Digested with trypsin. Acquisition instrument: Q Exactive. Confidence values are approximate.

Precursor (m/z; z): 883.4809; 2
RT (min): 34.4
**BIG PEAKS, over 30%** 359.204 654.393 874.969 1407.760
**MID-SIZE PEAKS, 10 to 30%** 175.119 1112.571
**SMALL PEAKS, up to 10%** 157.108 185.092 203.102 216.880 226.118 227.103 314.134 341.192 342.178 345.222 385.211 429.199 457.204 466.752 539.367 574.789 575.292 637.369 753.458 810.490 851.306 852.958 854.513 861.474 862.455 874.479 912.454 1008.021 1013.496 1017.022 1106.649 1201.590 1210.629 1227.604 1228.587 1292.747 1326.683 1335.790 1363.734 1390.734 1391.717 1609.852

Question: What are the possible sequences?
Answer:
1. RAVIVDVTPQVNDPSR, probability 0.99

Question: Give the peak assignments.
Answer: 175.119 y1; 359.204 y3; 912.454 y8; 1013.496 y9; 1112.571 y10; 1227.604 y11; 1326.683 y12; 1609.852 y15; 539.367 b5; 654.393 b6; 753.458 b7; 854.513 b8; 1292.747 b12; 1407.760 b13; 157.108 y1-H2O; 341.192 y3-H2O; 342.178 y3-NH3; 457.204 y4-NH3; 637.369 b6-NH3; 1390.734 b13-NH3; 874.479 precursor-H2O++; 874.969 precursor-NH3++; 185.092 internal PS; 226.118 internal PQ

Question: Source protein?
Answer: Hydrolase (FRAAL3995, Q0RIN1), residues 151 to 166.

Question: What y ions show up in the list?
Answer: y1, y3, y8, y9, y10, y11, y12 and y15.

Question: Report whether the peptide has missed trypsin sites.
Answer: Number missed: 1, directly after R1.

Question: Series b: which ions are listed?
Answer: b5, b6, b7, b8, b12 and b13.